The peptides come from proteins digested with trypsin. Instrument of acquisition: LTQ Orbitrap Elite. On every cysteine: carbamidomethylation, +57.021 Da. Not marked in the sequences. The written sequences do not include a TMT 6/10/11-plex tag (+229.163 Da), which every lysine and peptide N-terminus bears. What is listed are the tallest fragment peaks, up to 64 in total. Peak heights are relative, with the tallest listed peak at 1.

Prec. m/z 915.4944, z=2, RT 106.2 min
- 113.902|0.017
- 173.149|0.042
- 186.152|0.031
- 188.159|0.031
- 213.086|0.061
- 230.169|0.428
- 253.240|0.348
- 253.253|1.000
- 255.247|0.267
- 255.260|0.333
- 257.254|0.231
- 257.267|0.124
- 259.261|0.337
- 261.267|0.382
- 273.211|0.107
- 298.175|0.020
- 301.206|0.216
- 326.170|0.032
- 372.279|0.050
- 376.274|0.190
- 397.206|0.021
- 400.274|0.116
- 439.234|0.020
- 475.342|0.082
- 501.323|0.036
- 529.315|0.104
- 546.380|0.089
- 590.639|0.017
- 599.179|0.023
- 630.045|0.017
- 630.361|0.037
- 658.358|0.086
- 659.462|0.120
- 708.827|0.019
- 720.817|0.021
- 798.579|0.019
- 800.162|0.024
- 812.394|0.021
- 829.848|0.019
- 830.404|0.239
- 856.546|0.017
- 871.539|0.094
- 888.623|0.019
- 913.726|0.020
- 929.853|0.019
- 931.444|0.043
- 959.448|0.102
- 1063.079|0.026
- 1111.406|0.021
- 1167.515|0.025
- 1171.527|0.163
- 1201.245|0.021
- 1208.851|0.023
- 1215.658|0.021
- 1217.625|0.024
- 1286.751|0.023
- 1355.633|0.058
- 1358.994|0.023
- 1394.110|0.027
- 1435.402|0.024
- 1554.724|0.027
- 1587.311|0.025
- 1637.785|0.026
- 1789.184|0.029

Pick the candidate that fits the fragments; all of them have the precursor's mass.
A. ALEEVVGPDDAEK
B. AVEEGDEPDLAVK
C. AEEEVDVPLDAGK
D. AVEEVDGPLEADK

Candidate B. The b and y ions that match come to 2 for A, 12 for B, 2 for C and 5 for D.

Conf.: very strong, 99%
Fragment annotation:
* 376.274 = y1
* 475.342 = y2
* 546.380 = y3
* 659.462 = y4
* 871.539 = y6
* 301.206 = b1
* 400.274 = b2
* 529.315 = b3
* 658.358 = b4
* 830.404 = b6
* 959.448 = b7
* 1171.527 = b9
* 812.394 = b6-H2O
* 273.211 = a1
* 372.279 = a2
* 501.323 = a3
* 630.361 = a4
* 326.170 = int(PDL)
* 397.206 = int(PDLA)
* 230.169 = cleaved tag